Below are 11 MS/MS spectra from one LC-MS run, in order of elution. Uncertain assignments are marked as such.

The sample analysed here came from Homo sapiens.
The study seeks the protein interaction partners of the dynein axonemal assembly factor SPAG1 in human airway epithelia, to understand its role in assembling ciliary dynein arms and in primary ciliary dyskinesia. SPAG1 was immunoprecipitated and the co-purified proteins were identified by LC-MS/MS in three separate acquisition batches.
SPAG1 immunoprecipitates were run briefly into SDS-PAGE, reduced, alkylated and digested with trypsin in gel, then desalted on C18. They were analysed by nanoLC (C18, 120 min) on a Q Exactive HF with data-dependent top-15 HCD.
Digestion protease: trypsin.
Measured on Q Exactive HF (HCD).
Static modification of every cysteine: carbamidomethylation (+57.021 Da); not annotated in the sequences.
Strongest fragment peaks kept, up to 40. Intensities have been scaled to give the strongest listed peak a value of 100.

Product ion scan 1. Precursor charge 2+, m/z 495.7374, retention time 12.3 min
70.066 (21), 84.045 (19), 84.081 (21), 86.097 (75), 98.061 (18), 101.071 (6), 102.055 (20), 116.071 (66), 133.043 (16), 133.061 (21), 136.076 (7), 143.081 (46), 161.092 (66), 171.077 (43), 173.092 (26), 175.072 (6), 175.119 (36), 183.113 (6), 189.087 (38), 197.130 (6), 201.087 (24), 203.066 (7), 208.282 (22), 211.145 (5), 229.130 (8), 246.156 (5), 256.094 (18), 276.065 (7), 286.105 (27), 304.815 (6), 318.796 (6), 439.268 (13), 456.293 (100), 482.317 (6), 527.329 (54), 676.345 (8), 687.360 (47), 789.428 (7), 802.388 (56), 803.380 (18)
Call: STDCAPLAR - secure
Precursor mass error: +0.2 ppm | Explained intensity: 61% | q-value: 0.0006 | Protein match: Scm-like with four MBT domains protein 1 (SFMBT1, Q9UHJ3) | Protein positions: 807-815 | Residues the ladder does not order: S1-T2, P6-L7
Assignments: 456.293 [y4], 86.097 [Imm-L/I], 161.092 [a2], 802.388 [y7], 527.329 [y5], 687.360 [y6], 171.077 [b2-H2O], 189.087 [b2], 175.119 [y1], 286.105 [b3-H2O], 70.066 [Imm-P], 133.043 [Imm-C(cam)], 439.268 [y4-NH3], 229.130 [y2-NH3], 276.065 [internal-DC], 211.145 [internal-PL], 246.156 [y2]

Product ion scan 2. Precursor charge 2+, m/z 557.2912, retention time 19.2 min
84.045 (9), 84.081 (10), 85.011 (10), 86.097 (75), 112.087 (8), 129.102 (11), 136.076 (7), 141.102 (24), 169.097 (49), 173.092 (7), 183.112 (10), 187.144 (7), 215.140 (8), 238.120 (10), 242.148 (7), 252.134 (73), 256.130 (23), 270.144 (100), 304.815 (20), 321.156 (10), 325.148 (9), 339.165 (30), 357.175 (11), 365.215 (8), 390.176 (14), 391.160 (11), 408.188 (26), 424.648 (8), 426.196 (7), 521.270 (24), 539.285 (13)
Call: no reliable match

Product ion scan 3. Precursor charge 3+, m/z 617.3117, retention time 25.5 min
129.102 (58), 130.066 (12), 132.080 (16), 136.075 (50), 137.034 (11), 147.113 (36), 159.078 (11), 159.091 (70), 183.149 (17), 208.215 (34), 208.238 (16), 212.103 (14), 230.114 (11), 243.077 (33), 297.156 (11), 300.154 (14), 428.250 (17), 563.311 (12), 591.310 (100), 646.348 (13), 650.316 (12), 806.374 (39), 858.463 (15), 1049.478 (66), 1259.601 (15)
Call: KADLYPIGWCEQNKK - secure
Precursor mass error: -3.2 ppm | Explained intensity: 74% | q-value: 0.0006 | Protein match: Scm-like with four MBT domains protein 1 (SFMBT1, Q9UHJ3) | Protein positions: 101-115 | Residues the ladder does not order: K1-L4, P6-I7, E11-K14
Assignments: 591.310 [b5], 159.091 [Imm-W], 1049.478 [y8], 129.102 [y1-H2O], 136.075 [Imm-Y], 806.374 [y6], 147.113 [y1], 428.250 [b4], 1259.601 [y10], 858.463 [b8], 300.154 [internal-ADL], 646.348 [y5], 563.311 [a5], 297.156 [b3-H2O]

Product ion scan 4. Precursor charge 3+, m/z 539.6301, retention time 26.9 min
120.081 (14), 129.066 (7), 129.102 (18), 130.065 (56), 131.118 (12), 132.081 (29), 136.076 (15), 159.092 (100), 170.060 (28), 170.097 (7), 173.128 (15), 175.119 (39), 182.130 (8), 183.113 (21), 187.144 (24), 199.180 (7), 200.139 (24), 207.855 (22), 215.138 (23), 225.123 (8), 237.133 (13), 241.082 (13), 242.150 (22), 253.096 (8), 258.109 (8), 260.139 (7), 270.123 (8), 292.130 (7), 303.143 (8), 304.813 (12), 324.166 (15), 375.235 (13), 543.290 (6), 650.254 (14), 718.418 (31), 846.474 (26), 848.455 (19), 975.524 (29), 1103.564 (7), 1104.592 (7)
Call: unknown

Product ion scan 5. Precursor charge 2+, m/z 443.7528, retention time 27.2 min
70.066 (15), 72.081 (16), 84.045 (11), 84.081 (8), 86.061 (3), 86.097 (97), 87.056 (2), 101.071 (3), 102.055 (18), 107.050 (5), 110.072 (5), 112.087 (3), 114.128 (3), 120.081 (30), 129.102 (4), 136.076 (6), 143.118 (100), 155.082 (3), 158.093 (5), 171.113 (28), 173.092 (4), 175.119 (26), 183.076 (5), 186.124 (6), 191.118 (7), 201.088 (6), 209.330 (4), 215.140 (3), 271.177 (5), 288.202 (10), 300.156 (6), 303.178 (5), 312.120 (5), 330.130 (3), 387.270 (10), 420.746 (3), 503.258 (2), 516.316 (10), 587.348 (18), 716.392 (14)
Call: GLEAEVLR - secure
Precursor mass error: -1.1 ppm | Explained intensity: 78% | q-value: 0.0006 | Protein match: Myosin-14 (MYH14, Q7Z406) | Protein positions: 1701-1708 | Residues the ladder does not order: G1-L2
Assignments: 143.118 [a2], 86.097 [Imm-L/I], 171.113 [b2], 175.119 [y1], 102.055 [Imm-E], 587.348 [y5], 72.081 [Imm-V], 716.392 [y6], 84.045 [Imm-E-H2O], 288.202 [y2], 516.316 [y4], 387.270 [y3], 201.088 [internal-EA], 300.156 [b3], 183.076 [internal-EA-H2O], 271.177 [y2-NH3], 158.093 [y1-NH3], 312.120 [internal-EAE-H2O], 173.092 [internal-EA-CO], 112.087 [Imm-R-NH3], 330.130 [internal-EAE]

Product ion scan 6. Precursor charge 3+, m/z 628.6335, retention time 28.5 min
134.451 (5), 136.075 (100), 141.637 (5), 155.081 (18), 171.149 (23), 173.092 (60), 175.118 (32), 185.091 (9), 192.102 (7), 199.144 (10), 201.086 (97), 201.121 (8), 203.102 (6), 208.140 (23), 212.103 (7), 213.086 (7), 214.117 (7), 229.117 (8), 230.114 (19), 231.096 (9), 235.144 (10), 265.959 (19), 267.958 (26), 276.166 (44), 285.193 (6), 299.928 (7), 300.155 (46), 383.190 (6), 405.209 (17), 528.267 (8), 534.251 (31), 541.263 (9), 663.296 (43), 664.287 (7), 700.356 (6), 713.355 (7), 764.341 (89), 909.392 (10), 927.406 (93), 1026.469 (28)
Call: AEVVETTQVYTEEETR - secure
Precursor mass error: -0.5 ppm | Explained intensity: 82% | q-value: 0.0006 | Protein match: Plectin (PLEC, Q15149) | Protein positions: 3686-3701 | Residues the ladder does not order: A1-E2, V4-E5, T6-Q8
Assignments: 136.075 [Imm-Y], 201.086 [b2], 927.406 [y7], 764.341 [y6], 173.092 [a2], 300.155 [b3], 276.166 [y2], 663.296 [y5], 175.118 [y1], 534.251 [y4], 1026.469 [y8], 171.149 [internal-VV-CO], 230.114 [internal-TQ], 405.209 [y3], 909.392 [y7-H2O], 199.144 [internal-VV], 185.091 [internal-TT-H2O], 231.096 [internal-ET], 229.117 [internal-EV], 528.267 [b5], 212.103 [internal-TQ-H2O], 213.086 [internal-ET-H2O], 203.102 [internal-TT]

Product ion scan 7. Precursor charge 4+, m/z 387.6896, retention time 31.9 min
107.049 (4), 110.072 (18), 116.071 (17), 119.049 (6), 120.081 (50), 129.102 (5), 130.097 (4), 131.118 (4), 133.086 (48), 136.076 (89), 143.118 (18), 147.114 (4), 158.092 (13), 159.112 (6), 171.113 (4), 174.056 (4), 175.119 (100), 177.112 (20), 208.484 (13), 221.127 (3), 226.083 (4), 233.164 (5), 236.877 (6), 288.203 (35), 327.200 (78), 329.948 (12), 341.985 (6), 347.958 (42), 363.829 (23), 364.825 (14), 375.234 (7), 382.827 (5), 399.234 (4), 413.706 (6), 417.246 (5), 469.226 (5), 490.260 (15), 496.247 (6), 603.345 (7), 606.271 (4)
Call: none found

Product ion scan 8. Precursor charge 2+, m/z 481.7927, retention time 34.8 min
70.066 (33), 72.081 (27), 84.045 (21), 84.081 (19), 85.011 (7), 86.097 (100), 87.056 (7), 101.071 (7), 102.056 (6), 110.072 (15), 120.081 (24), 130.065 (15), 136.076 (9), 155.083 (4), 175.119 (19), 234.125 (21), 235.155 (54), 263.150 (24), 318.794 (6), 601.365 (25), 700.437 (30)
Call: no confident match

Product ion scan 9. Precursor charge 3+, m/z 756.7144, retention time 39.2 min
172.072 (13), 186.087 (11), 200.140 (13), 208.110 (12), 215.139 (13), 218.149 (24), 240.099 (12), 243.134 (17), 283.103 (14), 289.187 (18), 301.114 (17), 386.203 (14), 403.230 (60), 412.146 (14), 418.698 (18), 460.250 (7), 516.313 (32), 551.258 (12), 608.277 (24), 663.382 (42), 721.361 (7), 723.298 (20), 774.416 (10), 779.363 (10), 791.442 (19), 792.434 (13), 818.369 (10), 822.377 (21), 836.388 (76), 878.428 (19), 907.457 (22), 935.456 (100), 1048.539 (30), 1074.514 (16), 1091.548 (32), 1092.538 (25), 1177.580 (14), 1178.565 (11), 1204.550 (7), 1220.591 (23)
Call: unassigned

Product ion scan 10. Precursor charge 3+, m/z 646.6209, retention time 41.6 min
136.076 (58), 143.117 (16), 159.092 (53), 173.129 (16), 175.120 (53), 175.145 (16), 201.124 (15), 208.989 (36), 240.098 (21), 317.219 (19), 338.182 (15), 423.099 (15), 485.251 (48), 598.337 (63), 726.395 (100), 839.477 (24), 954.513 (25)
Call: QQYEQCM[Oxidation]DLQLFYR - secure
Precursor mass error: -2.0 ppm | Explained intensity: 71% | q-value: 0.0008 | Protein match: Spectrin alpha chain, non-erythrocytic 1 (SPTAN1, Q13813) | Protein positions: 461-474 | Residues the ladder does not order: Q1-M7
Assignments: 726.395 [y5], 598.337 [y4], 136.076 [Imm-Y], 175.120 [y1], 485.251 [y3], 954.513 [y7], 839.477 [y6], 240.098 [b2-NH3], 423.099 [internal-CM[Oxidation]D], 338.182 [y2]

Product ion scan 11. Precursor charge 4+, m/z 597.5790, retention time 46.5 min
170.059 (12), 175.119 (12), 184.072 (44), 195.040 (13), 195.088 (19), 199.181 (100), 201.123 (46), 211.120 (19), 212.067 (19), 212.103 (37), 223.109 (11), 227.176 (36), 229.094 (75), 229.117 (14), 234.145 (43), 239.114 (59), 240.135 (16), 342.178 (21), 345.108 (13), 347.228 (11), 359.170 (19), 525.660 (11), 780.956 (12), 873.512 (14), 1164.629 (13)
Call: NNLIEKDPSLVYQHLLYLSK - probable
Precursor mass error: -1.2 ppm | Explained intensity: 30% | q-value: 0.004 | Protein match: Sperm-associated antigen 1 (SPAG1, Q07617) | Protein positions: 859-878 | Residues the ladder does not order: I4-D7, P8-V11, Y12-Q13, H14-Y17, S19-K20
Assignments: 229.094 [b2], 234.145 [y2], 342.178 [b3], 212.067 [b2-NH3], 873.512 [y7], 1164.629 [y9], 780.956 [y13++], 347.228 [y3]